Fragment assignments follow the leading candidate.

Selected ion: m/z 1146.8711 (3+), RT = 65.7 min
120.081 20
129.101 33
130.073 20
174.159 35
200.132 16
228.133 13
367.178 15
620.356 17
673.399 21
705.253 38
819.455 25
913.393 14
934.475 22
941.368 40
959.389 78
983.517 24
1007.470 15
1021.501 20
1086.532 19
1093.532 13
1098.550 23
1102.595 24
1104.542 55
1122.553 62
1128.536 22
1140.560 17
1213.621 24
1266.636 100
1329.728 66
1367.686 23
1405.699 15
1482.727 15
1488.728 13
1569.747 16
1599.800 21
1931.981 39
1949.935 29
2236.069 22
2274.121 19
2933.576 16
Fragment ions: y6 = 673.399 | y8 +YF = 983.517 | y9 +D = 1098.550 | y11 +PA = 1266.636 | y12 +T = 1367.686 | y13 +D = 1482.727 | y14 +S = 1569.747 | b7 = 620.356 | b9 +AQ = 819.455 | b10 +D = 934.475 | b11 +S = 1021.501 | b12 +T = 1122.553 | b14 +PW = 1405.699 | b12-H2O = 1104.542 | b15-H2O = 1488.728 | immonium F = 120.081
Proposed sequence: AGALHGIAQDSTPWTFSESDTPADYFGDQLLK
Reliability: 90%
Alternative assignments: none
Theoretical neutral mass: 3437.6052 Da
Precursor mass error: -4.0 ppm
Matched intensity: 42%
Backbone bonds with an ion: 13 of 31
Measured neutral mass: 3437.591 Da
Order taken from the database: A1-I7, A8-Q9, P13-W14, T15-E18, P22-A23, Y25-F26, G27-K32

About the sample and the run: Cleavage enzyme: trypsin.